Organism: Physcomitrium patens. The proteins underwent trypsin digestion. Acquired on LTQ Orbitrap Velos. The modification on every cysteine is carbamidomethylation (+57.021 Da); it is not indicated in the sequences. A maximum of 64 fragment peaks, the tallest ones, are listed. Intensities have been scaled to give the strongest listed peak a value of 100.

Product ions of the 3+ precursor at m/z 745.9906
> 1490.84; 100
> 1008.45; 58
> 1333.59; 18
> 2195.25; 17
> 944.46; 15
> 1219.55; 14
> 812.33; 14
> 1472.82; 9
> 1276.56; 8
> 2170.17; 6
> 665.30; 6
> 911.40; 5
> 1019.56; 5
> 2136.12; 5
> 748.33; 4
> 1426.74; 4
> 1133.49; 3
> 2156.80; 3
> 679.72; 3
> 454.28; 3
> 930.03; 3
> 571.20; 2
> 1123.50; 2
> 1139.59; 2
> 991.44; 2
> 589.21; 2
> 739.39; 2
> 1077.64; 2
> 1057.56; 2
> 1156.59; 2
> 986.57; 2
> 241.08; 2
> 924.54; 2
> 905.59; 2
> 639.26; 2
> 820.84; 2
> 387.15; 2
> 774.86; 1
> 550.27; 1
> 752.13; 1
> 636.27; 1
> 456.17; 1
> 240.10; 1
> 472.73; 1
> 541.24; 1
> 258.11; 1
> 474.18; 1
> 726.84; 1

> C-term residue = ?
Arginine [R].

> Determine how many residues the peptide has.
It has 20 residues.

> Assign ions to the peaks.
550.27 is y4; 665.30 is y5 +D; 812.33 is y6 +M(ox); 911.40 is y7 +V; 1008.45 is y8 +P; 1219.55 is y10 +PN; 1276.56 is y11 +G; 1333.59 is y12 +G; 774.86 is y14^2 +SQ; 387.15 is b3 +(ac)-SEQ; 474.18 is b4 +S; 589.21 is b5 +D; 748.33 is y6-CH4SO; 944.46 is y8-CH4SO; 991.44 is y8-NH3; 241.08 is b2-H2O; 456.17 is b4-H2O; 571.20 is b5-H2O; 240.10 is EQ-H2O internal; 258.11 is EQ internal

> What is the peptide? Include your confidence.
#1 (ac)-SEQSDVSQGGPNPVM(ox)DNFNR | firm, 98%

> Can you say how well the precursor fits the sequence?
Computed m/z 745.9906, giving +0.1 ppm error.

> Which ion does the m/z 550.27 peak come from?
m/z 550.27 is assigned as y4, that is, the last 4 residues (NFNR), charge 1+.

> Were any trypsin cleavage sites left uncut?
None present.